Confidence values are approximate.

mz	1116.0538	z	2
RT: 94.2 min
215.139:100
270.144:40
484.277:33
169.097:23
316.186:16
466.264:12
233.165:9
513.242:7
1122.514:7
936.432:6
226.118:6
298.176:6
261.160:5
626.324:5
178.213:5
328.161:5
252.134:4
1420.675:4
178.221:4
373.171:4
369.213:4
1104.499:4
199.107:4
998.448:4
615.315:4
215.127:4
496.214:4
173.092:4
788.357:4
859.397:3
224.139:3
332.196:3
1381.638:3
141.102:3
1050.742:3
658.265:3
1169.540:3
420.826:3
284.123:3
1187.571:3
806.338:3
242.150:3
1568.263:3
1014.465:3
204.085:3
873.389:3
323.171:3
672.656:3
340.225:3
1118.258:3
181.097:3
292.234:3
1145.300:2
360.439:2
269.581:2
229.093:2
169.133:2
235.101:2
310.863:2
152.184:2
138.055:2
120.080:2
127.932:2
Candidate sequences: {"LFATEATSDWLNANNVPATPV": 0.90}
Mods: none
Chemical formula: C100H151N25O33
Mass error: +1.1 ppm
Explained intensity: 72%
Backbone bonds with an ion: 8 of 20
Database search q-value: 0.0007
Taxon: Homo sapiens
Residues whose order the peaks leave open: L1-F2, T4-D9, L11-A13, N14-V16, P17-A18, P20-V21
Interpreted peaks:
- y2, 215.14
- y3, 316.19
- y5, 484.28
- b2, 261.16
- b3, 332.20
- b9, 936.43
- b10, 1122.51
- b13, 1420.68
- y3-H2O, 298.18
- y4-H2O, 369.21
- y5-H2O, 466.26
- b6-H2O, 615.32
- b10-H2O, 1104.50
- a2, 233.17
- int. PA-CO, 141.10
- int. PA, 169.10
- int. AT, 173.09
- int. TP-H2O, 181.10
- int. TP, 199.11
- int. NN, 229.09
- int. PAT-H2O, 252.13
- int. PAT, 270.14
- int. NNV, 328.16
- int. ATEA, 373.17
- Imm-F, 120.08

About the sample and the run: Sample origin: Homo sapiens. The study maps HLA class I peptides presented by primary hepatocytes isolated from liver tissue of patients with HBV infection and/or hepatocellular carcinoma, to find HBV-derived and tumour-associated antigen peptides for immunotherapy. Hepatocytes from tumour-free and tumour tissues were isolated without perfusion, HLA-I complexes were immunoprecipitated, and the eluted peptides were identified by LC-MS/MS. The sample: extract: HLA-I bound peptides (immunoprecipitation). No protease was used to prepare these peptides. Acquisition: HCD on Orbitrap Fusion Lumos.